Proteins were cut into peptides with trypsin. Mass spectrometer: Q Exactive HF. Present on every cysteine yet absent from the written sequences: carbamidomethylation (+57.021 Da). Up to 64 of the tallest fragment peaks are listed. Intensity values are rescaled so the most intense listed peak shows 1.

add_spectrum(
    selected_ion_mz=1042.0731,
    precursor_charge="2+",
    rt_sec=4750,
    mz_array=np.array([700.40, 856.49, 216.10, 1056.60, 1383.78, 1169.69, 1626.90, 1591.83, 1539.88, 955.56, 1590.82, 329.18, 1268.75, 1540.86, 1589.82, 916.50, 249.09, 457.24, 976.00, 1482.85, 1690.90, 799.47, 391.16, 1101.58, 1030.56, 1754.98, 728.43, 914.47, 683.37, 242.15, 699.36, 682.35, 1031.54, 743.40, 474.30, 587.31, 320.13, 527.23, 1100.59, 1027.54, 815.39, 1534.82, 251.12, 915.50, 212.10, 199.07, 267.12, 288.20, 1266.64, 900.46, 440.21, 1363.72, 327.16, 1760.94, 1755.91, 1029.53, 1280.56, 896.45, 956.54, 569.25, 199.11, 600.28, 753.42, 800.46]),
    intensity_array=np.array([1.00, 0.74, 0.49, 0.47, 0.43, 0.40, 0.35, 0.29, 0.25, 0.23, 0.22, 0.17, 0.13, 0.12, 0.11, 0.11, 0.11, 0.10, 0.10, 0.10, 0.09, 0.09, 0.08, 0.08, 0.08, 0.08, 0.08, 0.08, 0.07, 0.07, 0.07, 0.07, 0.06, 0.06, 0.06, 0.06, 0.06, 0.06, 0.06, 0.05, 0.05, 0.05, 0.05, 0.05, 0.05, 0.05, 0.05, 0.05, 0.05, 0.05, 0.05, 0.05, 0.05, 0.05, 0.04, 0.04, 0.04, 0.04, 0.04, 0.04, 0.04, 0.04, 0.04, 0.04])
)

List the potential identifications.
SQIQSGVDVLTVGVPESVRI
Probability: 0.99
Alternatives: none close

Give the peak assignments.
{"y2": 288.20, "y4": 474.30, "y6": 700.40, "y7": 799.47, "y8": 856.49, "y9": 955.56, "y10": 1056.60, "y11": 1169.69, "y12": 1268.75, "y13": 1383.78, "y14": 1482.85, "y15": 1539.88, "y16": 1626.90, "y17": 1754.98, "b2": 216.10, "b3": 329.18, "b4": 457.24, "b8": 815.39, "b9": 914.47, "b10": 1027.54, "y6-NH3": 683.37, "b2-NH3": 199.07, "b4-NH3": 440.21, "b7-H2O": 682.35, "b9-H2O": 896.45, "b16-H2O": 1591.83, "int QI": 242.15}

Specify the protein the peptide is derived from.
Rieske domain-containing protein (ASPBRDRAFT_200894, A0A1L9U4J5), residues 537 to 556.

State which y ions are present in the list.
y2, y4, y6, y7, y8, y9, y10, y11, y12, y13, y14, y15, y16 and y17.

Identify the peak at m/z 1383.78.
Ion y13 is the peak at m/z 1383.78: the last 13 residues (DVLTVGVPESVRI), charge 1+.